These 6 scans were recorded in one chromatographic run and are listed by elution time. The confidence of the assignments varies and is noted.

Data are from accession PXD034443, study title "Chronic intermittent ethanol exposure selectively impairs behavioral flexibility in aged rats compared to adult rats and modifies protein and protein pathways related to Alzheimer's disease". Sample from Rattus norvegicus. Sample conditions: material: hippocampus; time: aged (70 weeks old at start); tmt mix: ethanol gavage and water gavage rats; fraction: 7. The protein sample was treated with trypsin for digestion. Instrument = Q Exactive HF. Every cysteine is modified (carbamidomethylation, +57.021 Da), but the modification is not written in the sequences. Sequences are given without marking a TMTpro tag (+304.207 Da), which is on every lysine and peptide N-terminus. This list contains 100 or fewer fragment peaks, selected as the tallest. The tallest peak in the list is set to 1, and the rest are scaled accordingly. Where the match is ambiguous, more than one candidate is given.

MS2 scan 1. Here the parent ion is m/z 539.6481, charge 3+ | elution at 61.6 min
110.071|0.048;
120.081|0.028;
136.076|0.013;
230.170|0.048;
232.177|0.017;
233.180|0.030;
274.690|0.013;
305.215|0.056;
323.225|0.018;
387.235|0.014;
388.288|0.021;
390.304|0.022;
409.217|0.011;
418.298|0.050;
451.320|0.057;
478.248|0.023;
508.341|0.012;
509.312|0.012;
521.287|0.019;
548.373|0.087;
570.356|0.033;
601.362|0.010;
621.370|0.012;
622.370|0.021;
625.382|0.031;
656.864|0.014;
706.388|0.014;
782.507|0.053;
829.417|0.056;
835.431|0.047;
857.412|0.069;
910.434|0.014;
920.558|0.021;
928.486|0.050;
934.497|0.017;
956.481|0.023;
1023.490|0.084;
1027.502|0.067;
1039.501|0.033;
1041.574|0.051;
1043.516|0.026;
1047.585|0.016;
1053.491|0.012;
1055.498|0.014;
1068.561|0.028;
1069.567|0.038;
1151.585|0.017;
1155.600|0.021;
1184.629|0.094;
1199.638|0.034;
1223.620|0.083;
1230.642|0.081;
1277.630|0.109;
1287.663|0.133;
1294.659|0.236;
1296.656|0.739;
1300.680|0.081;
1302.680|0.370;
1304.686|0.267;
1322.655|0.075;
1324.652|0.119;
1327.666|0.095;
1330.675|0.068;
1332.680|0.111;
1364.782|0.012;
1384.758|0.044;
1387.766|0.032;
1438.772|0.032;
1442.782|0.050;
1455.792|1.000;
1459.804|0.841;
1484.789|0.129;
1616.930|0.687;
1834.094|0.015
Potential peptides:
- ICQEVLPK plus a sodium ion in place of a proton (+21.982 Da), site not determined (prob. 40%)
- anything else (prob. 60%)
Fragment assignments: 451.320: y1; 548.373: y2; 274.690: y2(2+); 1199.638: y7; 418.298: b1; 706.388: b3; 857.412: b4; 956.481: b5; 1069.567: b6; 390.304: a1; 829.417: a4; 928.486: a5; 1041.574: a6; 1616.930: prec; 305.215: cleaved tag

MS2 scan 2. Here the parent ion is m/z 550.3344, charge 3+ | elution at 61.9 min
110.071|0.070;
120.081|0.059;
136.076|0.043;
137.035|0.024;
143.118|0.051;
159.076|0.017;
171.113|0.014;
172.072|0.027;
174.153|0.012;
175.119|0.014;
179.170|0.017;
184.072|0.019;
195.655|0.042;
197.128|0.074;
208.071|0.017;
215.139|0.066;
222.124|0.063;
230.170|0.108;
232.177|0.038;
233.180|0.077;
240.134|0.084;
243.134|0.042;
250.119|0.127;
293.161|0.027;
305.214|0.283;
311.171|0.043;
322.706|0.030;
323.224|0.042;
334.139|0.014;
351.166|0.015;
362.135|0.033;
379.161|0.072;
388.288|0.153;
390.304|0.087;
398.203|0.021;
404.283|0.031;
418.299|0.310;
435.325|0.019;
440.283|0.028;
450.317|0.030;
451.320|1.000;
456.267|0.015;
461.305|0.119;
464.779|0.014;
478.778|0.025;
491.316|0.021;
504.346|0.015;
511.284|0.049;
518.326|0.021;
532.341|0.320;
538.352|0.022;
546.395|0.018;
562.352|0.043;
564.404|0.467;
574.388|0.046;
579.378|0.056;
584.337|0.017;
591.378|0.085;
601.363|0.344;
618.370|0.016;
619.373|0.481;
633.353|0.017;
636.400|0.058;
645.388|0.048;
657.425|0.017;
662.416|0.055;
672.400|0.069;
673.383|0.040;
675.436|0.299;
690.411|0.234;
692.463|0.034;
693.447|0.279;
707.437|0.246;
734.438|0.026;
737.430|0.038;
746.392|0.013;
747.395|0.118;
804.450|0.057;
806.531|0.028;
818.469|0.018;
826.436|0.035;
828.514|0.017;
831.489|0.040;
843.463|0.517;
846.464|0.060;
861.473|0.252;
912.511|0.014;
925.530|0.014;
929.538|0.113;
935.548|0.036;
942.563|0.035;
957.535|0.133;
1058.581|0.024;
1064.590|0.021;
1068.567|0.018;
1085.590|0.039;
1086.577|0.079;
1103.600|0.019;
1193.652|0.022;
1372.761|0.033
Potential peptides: no reliable match

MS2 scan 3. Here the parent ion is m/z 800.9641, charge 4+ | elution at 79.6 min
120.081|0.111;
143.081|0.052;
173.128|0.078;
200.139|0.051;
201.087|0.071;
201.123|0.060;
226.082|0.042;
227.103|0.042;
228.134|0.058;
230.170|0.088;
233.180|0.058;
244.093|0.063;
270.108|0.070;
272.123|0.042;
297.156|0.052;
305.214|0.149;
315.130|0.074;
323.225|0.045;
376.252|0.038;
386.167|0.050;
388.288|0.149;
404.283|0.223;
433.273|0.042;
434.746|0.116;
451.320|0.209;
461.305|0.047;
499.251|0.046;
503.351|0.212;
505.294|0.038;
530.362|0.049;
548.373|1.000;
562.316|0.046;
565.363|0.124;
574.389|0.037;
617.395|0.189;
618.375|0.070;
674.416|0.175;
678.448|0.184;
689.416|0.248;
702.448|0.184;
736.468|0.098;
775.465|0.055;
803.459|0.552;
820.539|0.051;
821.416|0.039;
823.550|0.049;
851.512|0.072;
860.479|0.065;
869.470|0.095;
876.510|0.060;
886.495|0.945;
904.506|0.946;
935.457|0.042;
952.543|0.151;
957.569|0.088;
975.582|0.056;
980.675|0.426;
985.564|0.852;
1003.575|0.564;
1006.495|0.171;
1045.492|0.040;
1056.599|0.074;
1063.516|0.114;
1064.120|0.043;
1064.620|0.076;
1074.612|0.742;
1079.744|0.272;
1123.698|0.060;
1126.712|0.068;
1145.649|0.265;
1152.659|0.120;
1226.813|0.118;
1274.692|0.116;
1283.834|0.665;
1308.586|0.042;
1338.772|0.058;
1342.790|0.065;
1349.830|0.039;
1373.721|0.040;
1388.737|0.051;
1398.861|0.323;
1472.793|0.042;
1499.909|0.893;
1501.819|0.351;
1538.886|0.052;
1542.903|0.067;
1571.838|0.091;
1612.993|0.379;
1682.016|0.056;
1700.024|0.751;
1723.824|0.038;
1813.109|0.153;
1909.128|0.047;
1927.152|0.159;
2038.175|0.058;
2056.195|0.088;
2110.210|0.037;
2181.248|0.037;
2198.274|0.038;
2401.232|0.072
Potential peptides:
- VVNGETVAAENLSITN[Deamidated]GFVKPK (prob. 99%)
Precursor mass error: -0.0 ppm
Matched intensity: 79%
Fragment assignments: 451.320: y1; 548.373: y2; 980.675: y3; 1079.744: y4; 1226.813: y5; 1283.834: y6; 1398.861: y7; 1499.909: y8; 1612.993: y9; 1700.024: y10; 1813.109: y11; 1927.152: y12; 2056.195: y13; 1064.120: y14(2+); 2198.274: y15; 404.283: b1; 503.351: b2; 617.395: b3; 674.416: b4; 803.459: b5; 904.506: b6; 1003.575: b7; 1074.612: b8; 1145.649: b9; 1274.692: b10; 1388.737: b11; 1501.819: b12; 530.362: y2-18; 1682.016: y10-18; 1909.128: y12-18; 2038.175: y13-18; 2110.210: y14-17; 2181.248: y15-17; 886.495: b6-18; 985.564: b7-18; 1056.599: b8-18; 1571.838: b13-17; 775.465: a5; 876.510: a6; 975.582: a7; 143.081: int. AA; 173.128: int. TV-28; 200.139: int. NL-28; 201.087: int. AE; 201.123: int. TV; 226.082: int. EN-18; 228.134: int. NL; 244.093: int. EN; 272.123: int. AAE; 315.130: int. AEN; 386.167: int. AAEN; 736.468: int. GFVK; 120.081: imm. F; 305.214: cleaved tag; 1064.620: y14(2+) iso1

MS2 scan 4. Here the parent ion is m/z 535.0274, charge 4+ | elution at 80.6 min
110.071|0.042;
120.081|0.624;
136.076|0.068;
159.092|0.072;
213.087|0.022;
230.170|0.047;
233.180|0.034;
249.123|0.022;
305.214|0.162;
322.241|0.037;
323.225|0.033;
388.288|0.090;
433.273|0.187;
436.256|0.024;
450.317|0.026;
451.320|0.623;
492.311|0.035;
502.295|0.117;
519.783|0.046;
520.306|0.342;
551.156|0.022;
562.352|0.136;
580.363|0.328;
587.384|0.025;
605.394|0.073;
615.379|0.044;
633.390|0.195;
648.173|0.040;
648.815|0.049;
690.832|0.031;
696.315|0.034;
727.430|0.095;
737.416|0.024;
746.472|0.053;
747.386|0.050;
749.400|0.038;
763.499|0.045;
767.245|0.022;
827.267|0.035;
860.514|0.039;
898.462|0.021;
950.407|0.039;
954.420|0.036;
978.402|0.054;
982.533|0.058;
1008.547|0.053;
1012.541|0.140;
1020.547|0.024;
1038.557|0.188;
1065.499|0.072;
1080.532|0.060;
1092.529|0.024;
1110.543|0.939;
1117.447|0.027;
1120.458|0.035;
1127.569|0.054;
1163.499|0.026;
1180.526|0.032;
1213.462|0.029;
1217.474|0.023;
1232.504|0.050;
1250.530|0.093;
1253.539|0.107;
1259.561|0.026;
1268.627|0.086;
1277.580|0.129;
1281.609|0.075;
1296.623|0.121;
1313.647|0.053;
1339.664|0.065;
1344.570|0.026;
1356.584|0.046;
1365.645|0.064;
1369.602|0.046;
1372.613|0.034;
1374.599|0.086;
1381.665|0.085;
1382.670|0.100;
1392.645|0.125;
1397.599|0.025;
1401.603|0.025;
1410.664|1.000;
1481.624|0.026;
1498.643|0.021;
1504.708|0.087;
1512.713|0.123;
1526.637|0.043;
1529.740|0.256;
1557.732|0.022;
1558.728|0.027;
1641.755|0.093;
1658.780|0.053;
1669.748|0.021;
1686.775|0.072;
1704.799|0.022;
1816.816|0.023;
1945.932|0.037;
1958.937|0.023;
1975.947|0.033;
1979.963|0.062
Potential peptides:
- QSIINPDWNFEK with a calcium ion in place of two protons (+37.947 Da) (unlocalised) (prob. 90%)
Fragment assignments: 451.320: y1; 580.363: y2; 727.430: y3; 1180.526: y6; 1277.580: y7; 696.315: y8(2+); 1504.708: y9; 433.273: b1; 520.306: b2; 633.390: b3; 746.472: b4; 860.514: b5; 1110.543: b7; 1296.623: b8; 1410.664: b9; 1557.732: b10; 1686.775: b11; 562.352: y2-18; 1163.499: y6-17; 1259.561: y7-18; 1374.599: y8-17; 502.295: b2-18; 615.379: b3-18; 1092.529: b7-18; 1392.645: b9-18; 1669.748: b11-17; 492.311: a2; 605.394: a3; 1268.627: a8; 1382.670: a9; 1529.740: a10; 1658.780: a11; 551.156: int. NPD[Cation:Ca]W; 827.267: int. PD[Cation:Ca]WNFE; 120.081: imm. F; 159.092: imm. W; 305.214: cleaved tag; 1558.728: b10 iso1

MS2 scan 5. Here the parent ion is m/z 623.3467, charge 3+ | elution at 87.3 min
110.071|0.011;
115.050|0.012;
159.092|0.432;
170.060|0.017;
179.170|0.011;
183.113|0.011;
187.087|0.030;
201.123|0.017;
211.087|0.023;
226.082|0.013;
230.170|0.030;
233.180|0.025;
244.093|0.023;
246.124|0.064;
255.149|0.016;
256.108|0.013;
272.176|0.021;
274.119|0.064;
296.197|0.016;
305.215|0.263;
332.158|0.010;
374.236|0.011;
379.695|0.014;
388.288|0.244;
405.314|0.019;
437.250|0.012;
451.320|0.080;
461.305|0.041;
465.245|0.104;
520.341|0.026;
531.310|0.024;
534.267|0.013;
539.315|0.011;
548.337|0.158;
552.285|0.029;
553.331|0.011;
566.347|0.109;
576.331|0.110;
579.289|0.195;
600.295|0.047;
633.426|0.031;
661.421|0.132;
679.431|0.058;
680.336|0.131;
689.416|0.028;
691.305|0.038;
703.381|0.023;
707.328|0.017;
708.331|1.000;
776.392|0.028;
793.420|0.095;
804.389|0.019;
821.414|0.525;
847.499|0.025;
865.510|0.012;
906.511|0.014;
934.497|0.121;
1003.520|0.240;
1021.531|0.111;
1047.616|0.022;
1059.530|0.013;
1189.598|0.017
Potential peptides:
- CNEIISWLD[Dehydrated]K (prob. 85%)
- anything else (prob. 15%)
Precursor mass error: +1.3 ppm
Matched intensity: 78%
Fragment assignments: 451.320: y1; 548.337: y2; 661.421: y3; 847.499: y4; 1047.616: y6; 465.245: b1; 579.289: b2; 708.331: b3; 821.414: b4; 934.497: b5; 1021.531: b6; 531.310: y2-17; 691.305: b3-17; 804.389: b4-17; 1003.520: b6-18; 1189.598: b7-18; 437.250: a1; 680.336: a3; 793.420: a4; 183.113: int. IS-18; 201.123: int. IS; 226.082: int. NE-18; 244.093: int. NE; 246.124: int. SW-28; 256.108: int. SW-18; 274.119: int. SW; 159.092: imm. W; 305.215: cleaved tag

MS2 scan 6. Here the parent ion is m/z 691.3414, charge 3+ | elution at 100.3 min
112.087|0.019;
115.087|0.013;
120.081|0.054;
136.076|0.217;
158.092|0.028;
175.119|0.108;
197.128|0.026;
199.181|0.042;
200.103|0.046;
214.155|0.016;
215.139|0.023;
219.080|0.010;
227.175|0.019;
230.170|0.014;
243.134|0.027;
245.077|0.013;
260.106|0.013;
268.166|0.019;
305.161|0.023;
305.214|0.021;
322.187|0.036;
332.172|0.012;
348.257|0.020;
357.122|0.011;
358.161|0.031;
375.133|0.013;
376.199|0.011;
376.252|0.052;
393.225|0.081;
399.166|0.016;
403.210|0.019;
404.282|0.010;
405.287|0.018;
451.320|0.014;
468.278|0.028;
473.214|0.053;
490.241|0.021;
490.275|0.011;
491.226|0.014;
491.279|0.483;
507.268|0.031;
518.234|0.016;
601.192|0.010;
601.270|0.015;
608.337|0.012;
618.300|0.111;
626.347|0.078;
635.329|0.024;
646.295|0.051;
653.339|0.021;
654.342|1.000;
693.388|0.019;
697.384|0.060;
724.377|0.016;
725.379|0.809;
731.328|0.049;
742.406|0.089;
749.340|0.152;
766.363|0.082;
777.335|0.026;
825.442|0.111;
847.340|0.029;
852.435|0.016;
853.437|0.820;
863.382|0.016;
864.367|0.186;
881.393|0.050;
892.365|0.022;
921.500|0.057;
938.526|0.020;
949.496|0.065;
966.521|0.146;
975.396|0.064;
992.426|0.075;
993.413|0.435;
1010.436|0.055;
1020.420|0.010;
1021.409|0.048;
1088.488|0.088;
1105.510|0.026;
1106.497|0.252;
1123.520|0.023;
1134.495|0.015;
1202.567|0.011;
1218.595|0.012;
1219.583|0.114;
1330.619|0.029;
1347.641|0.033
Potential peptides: none found